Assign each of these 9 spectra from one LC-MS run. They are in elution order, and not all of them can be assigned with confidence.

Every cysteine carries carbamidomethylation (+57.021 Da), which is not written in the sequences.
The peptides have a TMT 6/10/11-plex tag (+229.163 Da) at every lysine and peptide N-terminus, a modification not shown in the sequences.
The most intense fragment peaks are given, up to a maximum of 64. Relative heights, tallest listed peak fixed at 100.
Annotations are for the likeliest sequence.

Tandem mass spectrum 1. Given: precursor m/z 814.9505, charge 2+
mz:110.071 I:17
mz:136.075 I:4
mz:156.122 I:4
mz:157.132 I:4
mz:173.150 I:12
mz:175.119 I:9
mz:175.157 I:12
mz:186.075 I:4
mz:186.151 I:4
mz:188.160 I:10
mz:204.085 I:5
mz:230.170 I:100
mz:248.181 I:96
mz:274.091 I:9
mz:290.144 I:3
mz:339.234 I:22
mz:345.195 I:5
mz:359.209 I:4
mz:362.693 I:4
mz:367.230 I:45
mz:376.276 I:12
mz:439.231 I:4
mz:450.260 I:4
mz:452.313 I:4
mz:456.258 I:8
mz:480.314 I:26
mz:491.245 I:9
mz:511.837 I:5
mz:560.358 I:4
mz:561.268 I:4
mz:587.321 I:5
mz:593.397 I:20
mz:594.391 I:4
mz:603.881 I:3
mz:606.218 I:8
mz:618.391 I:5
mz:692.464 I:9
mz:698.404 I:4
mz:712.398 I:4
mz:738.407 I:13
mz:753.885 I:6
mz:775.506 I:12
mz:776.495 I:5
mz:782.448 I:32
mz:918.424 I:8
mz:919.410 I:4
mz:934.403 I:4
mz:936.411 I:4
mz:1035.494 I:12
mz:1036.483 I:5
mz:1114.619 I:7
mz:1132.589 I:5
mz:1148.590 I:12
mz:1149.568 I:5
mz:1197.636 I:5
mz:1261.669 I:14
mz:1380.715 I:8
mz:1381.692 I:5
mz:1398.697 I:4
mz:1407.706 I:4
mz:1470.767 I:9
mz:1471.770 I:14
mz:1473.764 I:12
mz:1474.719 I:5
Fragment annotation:
- cleaved tag, 230.17
- b1, 367.23
- precursor-CH4SO^2, 782.45
- a1, 339.23
- imm. H, 110.07
- y11, 1261.67
- y1, 175.12
- y4, 456.26
- y10, 1114.62
- y4-NH3, 439.23
- y3, 359.21
- imm. Y, 136.08
Peptide: HM(+15.99)PSVYVLPPSR via the M+1 peak
Probability: 45%
Neutral mass: 1627.886 Da (M+1 peak)

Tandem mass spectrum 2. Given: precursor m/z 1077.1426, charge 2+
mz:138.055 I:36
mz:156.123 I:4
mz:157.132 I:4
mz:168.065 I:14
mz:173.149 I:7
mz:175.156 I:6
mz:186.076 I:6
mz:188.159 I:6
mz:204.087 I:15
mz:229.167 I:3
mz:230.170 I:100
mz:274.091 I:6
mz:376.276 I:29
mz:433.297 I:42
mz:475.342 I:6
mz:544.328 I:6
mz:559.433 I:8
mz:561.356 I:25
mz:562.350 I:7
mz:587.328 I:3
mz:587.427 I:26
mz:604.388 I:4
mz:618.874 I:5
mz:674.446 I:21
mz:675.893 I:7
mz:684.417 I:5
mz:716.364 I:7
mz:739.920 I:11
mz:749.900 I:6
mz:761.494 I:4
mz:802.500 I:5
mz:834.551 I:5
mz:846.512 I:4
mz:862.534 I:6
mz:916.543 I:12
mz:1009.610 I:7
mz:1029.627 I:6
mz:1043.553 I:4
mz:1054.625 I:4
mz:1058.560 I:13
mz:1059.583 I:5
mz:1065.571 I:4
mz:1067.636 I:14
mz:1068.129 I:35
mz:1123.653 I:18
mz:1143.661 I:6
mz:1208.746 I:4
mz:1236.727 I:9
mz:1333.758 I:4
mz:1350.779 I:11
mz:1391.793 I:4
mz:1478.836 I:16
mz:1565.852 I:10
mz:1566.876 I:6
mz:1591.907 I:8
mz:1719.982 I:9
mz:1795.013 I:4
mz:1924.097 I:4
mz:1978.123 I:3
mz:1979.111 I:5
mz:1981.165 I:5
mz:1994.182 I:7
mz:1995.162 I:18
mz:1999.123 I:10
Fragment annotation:
- cleaved tag, 230.17
- y2, 433.30
- precursor-NH3^2, 1068.13
- y1, 376.28
- b1, 587.43
- y3, 561.36
- y4, 674.45
- b6, 1123.65
- b9, 1478.84
- precursor-H2O^2, 1067.64
- y6, 916.54
- b9^2, 739.92
- b8, 1350.78
- y12, 1565.85
- b11, 1719.98
- b7, 1236.73
- b10, 1591.91
- a1, 559.43
- b5, 1009.61
- b8^2, 675.89
- b4, 862.53
- y7, 1029.63
- y8, 1143.66
- y3-NH3, 544.33
- y5, 802.50
- a4, 834.55
- b7^2, 618.87
- b3, 761.49
- a7, 1208.75
- y10, 1391.79
- b8-NH3, 1333.76
Peptide: KSSTFNLNQLQGK via the M+1 peak
Probability: 99%
Modifications: only the fixed ones | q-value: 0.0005 | Neutral mass: 2152.271 Da (M+1 peak)

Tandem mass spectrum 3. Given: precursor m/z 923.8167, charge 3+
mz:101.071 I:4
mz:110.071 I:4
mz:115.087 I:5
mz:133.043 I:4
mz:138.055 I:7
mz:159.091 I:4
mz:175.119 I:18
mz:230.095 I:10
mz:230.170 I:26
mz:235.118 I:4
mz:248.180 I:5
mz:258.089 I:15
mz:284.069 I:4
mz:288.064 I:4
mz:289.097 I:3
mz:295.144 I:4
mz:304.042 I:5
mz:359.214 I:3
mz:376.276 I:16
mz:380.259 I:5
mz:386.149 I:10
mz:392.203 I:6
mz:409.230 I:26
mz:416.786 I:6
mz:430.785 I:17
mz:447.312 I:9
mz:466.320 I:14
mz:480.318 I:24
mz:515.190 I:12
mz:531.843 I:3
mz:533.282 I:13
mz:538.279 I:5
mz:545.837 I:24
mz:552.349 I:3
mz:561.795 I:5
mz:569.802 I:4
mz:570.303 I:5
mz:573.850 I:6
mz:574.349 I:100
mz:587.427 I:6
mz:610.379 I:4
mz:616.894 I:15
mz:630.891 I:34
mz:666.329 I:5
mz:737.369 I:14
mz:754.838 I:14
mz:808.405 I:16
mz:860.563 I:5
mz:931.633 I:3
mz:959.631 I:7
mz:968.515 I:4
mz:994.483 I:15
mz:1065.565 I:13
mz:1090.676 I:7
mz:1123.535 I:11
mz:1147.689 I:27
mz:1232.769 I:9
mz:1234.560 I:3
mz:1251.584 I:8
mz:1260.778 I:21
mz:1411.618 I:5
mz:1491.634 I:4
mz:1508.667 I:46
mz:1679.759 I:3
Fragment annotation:
- b7^2, 574.35
- y12, 1508.67
- b8^2, 630.89
- b7, 1147.69
- cleaved tag, 230.17
- y3, 409.23
- b5^2, 480.32
- b6^2, 545.84
- b8, 1260.78
- y1, 175.12
- b4^2, 430.79
- y7, 808.41
- y8, 994.48
- int. PC, 258.09
- y12^2, 754.84
- y6, 737.37
- int. PCQE, 515.19
- y9, 1123.54
- int. PCQ, 386.15
- int. PC-CO, 230.10
- y10, 1251.58
- b5, 959.63
- b6, 1090.68
- b1, 587.43
- y3-NH3, 392.20
- b4, 860.56
- y11, 1411.62
- y5, 666.33
- b3^2, 380.26
- imm. H, 110.07
- int. PH, 235.12
- imm. Q, 101.07
- imm. W, 159.09
- y12-NH3, 1491.63
- imm. C(cam), 133.04
- a5, 931.63
- int. CQ, 289.10
- y10-NH3, 1234.56
Peptide: KATTVMGIPCQEWAAQEPHR via the M+1 peak
Probability: 99%
Modifications: only the fixed ones | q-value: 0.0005 | Neutral mass: 2768.428 Da (M+1 peak)

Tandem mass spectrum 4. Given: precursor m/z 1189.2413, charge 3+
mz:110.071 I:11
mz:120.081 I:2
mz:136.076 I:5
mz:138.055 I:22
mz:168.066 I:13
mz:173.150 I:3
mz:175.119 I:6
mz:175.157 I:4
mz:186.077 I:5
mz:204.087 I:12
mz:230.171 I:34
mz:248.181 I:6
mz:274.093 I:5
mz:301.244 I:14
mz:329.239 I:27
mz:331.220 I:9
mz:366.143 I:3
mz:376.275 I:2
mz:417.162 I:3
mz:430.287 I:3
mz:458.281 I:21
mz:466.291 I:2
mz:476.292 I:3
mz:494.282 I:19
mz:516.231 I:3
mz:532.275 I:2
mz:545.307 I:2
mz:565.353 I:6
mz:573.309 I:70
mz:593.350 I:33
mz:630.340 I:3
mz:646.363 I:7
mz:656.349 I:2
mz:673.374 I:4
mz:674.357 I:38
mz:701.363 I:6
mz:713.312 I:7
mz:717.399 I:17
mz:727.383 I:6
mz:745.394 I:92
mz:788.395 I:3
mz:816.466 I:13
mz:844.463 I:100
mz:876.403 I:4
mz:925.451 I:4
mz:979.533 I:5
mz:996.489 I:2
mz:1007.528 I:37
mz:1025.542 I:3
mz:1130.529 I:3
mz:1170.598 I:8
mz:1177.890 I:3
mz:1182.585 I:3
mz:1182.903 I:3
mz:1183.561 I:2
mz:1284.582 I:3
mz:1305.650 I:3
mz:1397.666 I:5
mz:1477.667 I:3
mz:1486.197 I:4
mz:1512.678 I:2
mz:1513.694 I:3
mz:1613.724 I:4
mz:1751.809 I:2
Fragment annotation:
- y5, 674.36
- cleaved tag, 230.17
- b3, 593.35
- b2, 494.28
- imm. H, 110.07
- b1, 331.22
- y1, 175.12
- a3, 565.35
- imm. Y, 136.08
- y11, 1397.67
- y25^2, 1486.20
- y13, 1613.72
- y7, 925.45
- y10, 1284.58
- y6, 788.40
- y25-NH3^2, 1477.67
- b10, 1305.65
- y12 M+1, 1513.69
- precursor-H2O^3, 1182.59
- precursor-NH3^3, 1182.90
- y4, 545.31
- y12, 1512.68
- y8, 996.49
- a2, 466.29
- y5-H2O, 656.35
- imm. F, 120.08
Peptide: TYVPPSTSQDLFTFHTDLCQAHNEELQR via the M+2 peak
Probability: 99%
Modifications: only the fixed ones | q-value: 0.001 | Neutral mass: 3564.702 Da (M+2 peak)

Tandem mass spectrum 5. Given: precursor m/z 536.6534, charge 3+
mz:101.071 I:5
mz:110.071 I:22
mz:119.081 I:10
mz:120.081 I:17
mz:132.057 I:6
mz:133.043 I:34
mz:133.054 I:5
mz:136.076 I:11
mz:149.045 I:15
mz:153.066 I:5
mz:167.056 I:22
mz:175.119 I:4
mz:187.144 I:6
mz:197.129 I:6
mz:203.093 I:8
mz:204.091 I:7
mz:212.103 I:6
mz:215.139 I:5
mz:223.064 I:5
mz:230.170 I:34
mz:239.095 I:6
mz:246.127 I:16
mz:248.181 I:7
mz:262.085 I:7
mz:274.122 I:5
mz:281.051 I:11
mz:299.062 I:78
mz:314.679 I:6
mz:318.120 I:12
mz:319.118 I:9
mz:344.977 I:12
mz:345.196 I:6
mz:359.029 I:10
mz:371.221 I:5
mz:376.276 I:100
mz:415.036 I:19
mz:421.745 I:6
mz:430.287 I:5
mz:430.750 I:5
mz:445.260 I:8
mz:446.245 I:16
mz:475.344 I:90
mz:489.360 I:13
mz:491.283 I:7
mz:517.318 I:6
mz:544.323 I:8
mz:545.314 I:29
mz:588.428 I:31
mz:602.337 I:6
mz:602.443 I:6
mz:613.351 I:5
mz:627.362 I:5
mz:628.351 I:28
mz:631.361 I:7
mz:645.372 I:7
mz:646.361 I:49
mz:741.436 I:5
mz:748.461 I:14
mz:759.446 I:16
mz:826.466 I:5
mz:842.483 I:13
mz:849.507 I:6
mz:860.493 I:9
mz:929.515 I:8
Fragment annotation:
- y1, 376.28
- y2, 475.34
- b4, 646.36
- imm. C(cam), 133.04
- cleaved tag, 230.17
- y3, 588.43
- b3, 545.31
- b4-H2O, 628.35
- int. CL-CO, 246.13
- b5, 759.45
- b2, 446.25
- y4, 748.46
- b6-H2O, 842.48
- b6, 860.49
- int. TC, 262.09
- y5, 849.51
- a3, 517.32
- b1, 345.20
- int. TL-CO, 187.14
- int. TL-H2O, 197.13
- b5-H2O, 741.44
- int. CL, 274.12
- int. TL, 215.14
Peptide: N(+0.98)TVTLTCLVK
Probability: 99%
Modifications: deamidation on N1 | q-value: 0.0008 | Neutral mass: 1606.938 Da

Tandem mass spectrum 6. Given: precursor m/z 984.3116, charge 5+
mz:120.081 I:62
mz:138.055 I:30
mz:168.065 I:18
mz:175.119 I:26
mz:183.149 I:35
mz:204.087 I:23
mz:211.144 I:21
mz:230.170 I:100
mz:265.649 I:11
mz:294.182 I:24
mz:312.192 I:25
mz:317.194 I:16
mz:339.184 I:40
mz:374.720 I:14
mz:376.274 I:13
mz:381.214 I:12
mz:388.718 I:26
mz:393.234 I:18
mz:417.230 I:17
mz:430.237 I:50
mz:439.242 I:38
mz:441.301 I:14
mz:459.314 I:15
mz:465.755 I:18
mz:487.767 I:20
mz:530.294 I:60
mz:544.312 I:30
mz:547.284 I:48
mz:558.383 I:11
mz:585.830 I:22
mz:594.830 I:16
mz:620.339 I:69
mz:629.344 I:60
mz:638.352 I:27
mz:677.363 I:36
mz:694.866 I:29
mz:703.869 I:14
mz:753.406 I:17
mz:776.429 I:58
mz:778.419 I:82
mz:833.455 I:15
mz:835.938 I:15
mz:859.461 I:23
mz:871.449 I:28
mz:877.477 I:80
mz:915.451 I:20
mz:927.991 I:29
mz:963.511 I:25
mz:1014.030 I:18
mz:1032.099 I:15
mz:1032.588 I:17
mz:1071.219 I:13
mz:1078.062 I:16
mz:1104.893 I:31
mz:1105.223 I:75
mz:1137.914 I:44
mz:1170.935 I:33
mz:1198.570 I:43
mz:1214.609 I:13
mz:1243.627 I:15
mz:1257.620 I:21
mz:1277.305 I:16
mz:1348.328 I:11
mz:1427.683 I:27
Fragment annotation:
- cleaved tag, 230.17
- y13^2, 778.42
- b5, 877.48
- y27^3 M+1, 1105.22
- imm. F, 120.08
- b9-H2O^2, 629.34
- b2, 530.29
- b4, 776.43
- b5-H2O^2, 430.24
- y5, 547.28
- y28^3, 1137.91
- y12, 1198.57
- b3^2, 339.18
- b5^2, 439.24
- b3, 677.36
- int. PL-CO, 183.15
- y29^3, 1170.94
- y27^3, 1104.89
- b7^2, 544.31
- b10-H2O^2, 694.87
- y16^2, 927.99
- y15^2, 871.45
- y25^2, 1427.68
- b9^2, 638.35
- y1, 175.12
- b4^2, 388.72
- y17^2, 963.51
- int. TPL, 312.19
- int. TPL-H2O, 294.18
- b5-H2O, 859.46
- b8-H2O^2, 585.83
- int. PL, 211.14
- b6^2, 487.77
- y9, 915.45
- b1, 393.23
- y18^2, 1014.03
- b11^2, 753.41
- y32^3, 1277.31
- b8^2, 594.83
- y19^2, 1078.06
- y3, 317.19
- y31^3, 1243.63
- b14^2, 1032.10
- y14^2, 835.94
- int. TK, 459.31
- b10^2, 703.87
- int. TK-H2O, 441.30
- y26^3, 1071.22
- y30^3, 1214.61
- b2^2, 265.65
- int. VTK, 558.38
Peptide: YHFVTPLTSMVVTKPEDNEDQTAIADKPGEGPVDTEAAR via the M+1 peak
Probability: 95%
Modifications: only the fixed ones | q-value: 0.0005 | Neutral mass: 4916.522 Da (M+1 peak)

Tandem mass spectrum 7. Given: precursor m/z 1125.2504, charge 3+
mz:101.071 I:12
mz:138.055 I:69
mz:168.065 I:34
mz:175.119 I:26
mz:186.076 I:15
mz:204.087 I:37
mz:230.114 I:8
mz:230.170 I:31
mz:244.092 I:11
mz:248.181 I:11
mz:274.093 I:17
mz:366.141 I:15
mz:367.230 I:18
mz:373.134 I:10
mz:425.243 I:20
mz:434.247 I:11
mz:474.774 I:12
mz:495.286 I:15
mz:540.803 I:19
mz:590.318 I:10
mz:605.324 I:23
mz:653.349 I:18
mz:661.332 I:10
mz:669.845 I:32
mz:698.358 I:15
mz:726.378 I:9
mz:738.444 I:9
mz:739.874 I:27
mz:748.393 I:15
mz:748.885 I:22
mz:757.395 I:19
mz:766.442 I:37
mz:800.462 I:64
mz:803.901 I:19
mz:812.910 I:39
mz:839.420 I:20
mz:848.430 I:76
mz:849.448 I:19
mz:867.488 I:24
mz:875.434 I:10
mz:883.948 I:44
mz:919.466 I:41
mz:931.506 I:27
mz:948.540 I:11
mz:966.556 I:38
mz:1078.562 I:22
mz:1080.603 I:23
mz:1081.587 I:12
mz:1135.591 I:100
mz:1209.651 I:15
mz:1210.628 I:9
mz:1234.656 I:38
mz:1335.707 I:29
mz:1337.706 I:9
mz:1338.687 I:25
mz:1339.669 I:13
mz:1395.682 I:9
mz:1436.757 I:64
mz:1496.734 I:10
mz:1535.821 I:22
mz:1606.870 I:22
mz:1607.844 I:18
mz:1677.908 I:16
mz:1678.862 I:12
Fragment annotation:
- y10, 1135.59
- b14^2, 848.43
- y7, 800.46
- y13, 1436.76
- b15^2, 883.95
- b16^2, 919.47
- b13^2, 812.91
- b7, 966.56
- y11, 1234.66
- b5, 766.44
- b10^2, 669.85
- cleaved tag, 230.17
- y12, 1335.71
- b12-H2O^2, 739.87
- y8, 931.51
- y1, 175.12
- b10, 1338.69
- b6, 867.49
- b9^2, 605.32
- b8, 1080.60
- b12^2, 748.89
- y15, 1606.87
- y9, 1078.56
- y14, 1535.82
- b14-H2O^2, 839.42
- b6-H2O^2, 425.24
- b13-H2O^2, 803.90
- b8^2, 540.80
- b1, 367.23
- b4, 653.35
- y16, 1677.91
- b2, 495.29
- b9, 1209.65
- b11^2, 698.36
- imm. Q, 101.07
- b7-H2O^2, 474.77
- b7-H2O, 948.54
- int. NE, 244.09
- b6^2, 434.25
- y5, 590.32
- b15-NH3^2, 875.43
- b10-NH3^2, 661.33
- int. NEE, 373.13
- a5, 738.44
- int. TQ, 230.11
Peptide: HQGTITVNEEGTQAAAVTTVGFMPLSTQVR via the M+1 peak
Probability: 99%
Modifications: only the fixed ones | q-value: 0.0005 | Neutral mass: 3372.729 Da (M+1 peak)

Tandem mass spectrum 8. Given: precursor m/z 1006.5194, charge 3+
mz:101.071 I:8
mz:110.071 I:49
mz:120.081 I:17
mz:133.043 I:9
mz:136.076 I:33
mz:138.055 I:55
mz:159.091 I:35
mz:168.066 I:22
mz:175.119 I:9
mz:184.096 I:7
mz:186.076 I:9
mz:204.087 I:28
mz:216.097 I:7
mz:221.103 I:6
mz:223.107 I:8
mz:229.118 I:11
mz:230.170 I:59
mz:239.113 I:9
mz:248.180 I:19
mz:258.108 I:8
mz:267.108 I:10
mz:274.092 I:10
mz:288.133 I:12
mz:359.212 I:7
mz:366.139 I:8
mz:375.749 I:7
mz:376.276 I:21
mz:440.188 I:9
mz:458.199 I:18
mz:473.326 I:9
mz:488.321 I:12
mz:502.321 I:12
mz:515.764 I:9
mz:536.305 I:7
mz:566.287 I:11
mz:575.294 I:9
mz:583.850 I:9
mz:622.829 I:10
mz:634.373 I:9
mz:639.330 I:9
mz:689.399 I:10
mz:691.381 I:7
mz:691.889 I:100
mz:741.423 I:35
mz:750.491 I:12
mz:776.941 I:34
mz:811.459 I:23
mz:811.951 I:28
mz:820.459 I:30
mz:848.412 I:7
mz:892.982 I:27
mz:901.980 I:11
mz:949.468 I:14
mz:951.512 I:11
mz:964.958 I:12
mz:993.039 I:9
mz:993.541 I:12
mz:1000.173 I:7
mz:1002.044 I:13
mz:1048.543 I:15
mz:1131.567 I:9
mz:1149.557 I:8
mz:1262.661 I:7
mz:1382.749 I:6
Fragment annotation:
- b8^2, 691.89
- cleaved tag, 230.17
- imm. H, 110.07
- imm. W, 159.09
- b9^2, 741.42
- b10^2, 776.94
- imm. Y, 136.08
- b11^2, 820.46
- b11-NH3^2, 811.95
- b12-H2O^2, 892.98
- b11-H2O^2, 811.46
- y4, 458.20
- b14^2, 1002.04
- b5^2, 502.32
- b14-NH3^2, 993.54
- b2, 750.49
- int. TW, 288.13
- b12^2, 901.98
- b13^2, 951.51
- int. EH, 267.11
- int. HT, 239.11
- b7^2, 634.37
- b14-H2O^2, 993.04
- y4-H2O, 440.19
- b6^2, 583.85
- imm. Q, 101.07
- int. QE, 258.11
- b2^2, 375.75
- precursor-H2O^3, 1000.17
- int. TN, 216.10
- int. HT-H2O, 221.10
Peptide: YKPGVYTDVASYVTWIQEHTNS via the M+1 peak
Probability: 95%
Modifications: only the fixed ones | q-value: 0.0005 | Neutral mass: 3016.536 Da (M+1 peak)

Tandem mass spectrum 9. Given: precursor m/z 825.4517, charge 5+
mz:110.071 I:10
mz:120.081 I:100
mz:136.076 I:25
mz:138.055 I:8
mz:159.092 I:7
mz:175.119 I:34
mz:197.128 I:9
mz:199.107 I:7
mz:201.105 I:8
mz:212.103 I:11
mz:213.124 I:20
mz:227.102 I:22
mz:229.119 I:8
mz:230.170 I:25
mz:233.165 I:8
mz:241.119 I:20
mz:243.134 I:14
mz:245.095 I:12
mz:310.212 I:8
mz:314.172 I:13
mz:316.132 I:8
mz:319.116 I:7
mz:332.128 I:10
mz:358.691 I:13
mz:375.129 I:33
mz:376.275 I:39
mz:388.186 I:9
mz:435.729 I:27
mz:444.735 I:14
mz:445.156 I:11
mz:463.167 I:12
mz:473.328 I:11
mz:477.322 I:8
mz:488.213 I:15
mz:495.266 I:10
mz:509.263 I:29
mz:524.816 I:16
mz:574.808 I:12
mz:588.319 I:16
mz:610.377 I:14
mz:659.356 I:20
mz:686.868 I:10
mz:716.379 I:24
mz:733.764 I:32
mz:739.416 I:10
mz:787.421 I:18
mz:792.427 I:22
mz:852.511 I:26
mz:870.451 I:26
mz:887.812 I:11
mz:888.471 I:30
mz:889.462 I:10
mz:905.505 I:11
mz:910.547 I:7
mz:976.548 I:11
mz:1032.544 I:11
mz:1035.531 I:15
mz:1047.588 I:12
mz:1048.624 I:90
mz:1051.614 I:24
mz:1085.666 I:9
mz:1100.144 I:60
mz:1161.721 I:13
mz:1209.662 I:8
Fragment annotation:
- imm. F, 120.08
- y17^2, 1100.14
- y1, 175.12
- y17^3, 733.76
- b8, 888.47
- y12^2, 852.51
- b8-H2O, 870.45
- cleaved tag, 230.17
- y16^2, 1051.61
- b6, 716.38
- b5, 659.36
- b7, 787.42
- b4, 588.32
- b9, 1035.53
- int. LEA, 314.17
- int. PMSM(+15.99), 463.17
- y21^3, 887.81
- int. SM(+15.99)P, 332.13
- y9, 1085.67
- int. PMS, 316.13
Peptide: GTEAAGATFLEAIPMSM(+15.99)PPSVDFNKPFLIIIVDR via the M+1 peak
Probability: 40%
Lower-ranked matches: GTEAAGATFLEAIPM(+15.99)SMPPSVDFNKPFLIIIVDR via the M+1 peak, probability 40%; GTEAAGATFLEAIP(+15.99)MSMPPSVDFNKPFLIIIVDR via the M+1 peak, probability 5%
The peaks do not settle the modification site.
Neutral mass: 4122.222 Da (M+1 peak)

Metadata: The biological source of the sample is Canis lupus. Sample conditions: material: serum. The enzyme used for digestion was trypsin. The mass spectrometer was Q Exactive.